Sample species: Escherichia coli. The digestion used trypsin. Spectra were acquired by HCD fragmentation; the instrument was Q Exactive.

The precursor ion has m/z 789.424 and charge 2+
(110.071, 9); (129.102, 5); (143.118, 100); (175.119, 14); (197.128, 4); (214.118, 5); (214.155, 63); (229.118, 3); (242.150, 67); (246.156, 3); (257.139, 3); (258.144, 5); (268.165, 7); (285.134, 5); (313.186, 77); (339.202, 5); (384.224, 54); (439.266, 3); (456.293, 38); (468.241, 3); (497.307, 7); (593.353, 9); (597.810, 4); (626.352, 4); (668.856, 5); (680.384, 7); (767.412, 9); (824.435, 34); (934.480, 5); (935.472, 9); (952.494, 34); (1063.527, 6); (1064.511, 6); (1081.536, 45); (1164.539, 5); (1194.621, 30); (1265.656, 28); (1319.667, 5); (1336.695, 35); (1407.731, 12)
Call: (+57.02)-LAAALEQGSSHPLAR
Match confidence: 90%
Lower-ranked matches: none
Theoretical neutral mass: 1576.8322 Da; Explained intensity: 95%; Bonds covered: 13 of 14; Protein match: Copper-exporting P-type ATPase (copA, Q8XD24)
Fragment assignments: 110.071 imm(H) | 143.118 a1 | 175.119 y1 | 214.118 int(AAA) | 214.155 a2 | 242.150 b2 | 246.156 y2 | 313.186 b3 | 384.224 b4 | 439.266 y4-17 | 456.293 y4 | 468.241 y9-17^2 | 497.307 b5 | 593.353 y5 | 597.810 y11^2 | 626.352 b6 | 668.856 y13^2 | 680.384 y6 | 767.412 y7 | 824.435 y8 | 934.480 y9-18 | 935.472 y9-17 | 952.494 y9 | 1063.527 y10-18 | 1064.511 y10-17 | 1081.536 y10 | 1194.621 y11 | 1265.656 y12 | 1319.667 y13-17 | 1336.695 y13 | 1407.731 y14